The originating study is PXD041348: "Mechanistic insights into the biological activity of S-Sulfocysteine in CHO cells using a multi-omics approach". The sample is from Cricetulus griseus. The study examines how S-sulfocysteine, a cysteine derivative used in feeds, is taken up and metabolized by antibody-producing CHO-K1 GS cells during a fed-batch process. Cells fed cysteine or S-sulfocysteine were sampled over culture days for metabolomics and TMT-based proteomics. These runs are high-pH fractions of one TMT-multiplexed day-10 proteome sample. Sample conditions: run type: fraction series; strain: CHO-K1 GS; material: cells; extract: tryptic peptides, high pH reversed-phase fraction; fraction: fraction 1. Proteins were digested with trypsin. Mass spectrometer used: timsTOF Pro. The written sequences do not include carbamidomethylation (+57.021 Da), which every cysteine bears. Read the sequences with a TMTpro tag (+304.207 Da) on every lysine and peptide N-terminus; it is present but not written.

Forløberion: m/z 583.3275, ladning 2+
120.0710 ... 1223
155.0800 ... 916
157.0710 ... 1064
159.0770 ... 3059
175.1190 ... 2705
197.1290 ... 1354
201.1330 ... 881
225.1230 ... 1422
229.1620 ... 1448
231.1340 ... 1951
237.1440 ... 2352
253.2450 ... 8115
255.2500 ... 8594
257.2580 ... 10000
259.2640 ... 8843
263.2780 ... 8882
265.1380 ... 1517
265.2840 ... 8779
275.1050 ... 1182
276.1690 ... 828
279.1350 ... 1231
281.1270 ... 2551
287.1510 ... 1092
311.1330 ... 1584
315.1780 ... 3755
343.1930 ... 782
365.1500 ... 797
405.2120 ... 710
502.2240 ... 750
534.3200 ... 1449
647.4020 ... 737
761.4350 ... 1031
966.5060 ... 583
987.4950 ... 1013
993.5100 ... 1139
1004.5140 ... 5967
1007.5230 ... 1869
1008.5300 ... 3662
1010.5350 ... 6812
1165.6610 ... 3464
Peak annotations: 175.12 y1 +R | 276.17 y2 +T | 405.21 y3 +E | 534.32 b2 +TQ | 647.40 b3 +L | 761.44 b4 +N | 502.22 y4-17
Sequences that fit:
  TQLNETR 0.90
PTMs: only the fixed ones
Molecular formula: C42[13C]7H85N13[15N]2O17
Calculated monoisotopic mass: 1164.6423 Da
Bonds covered: 5 of 6
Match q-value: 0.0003
Observed mass: 1164.640 Da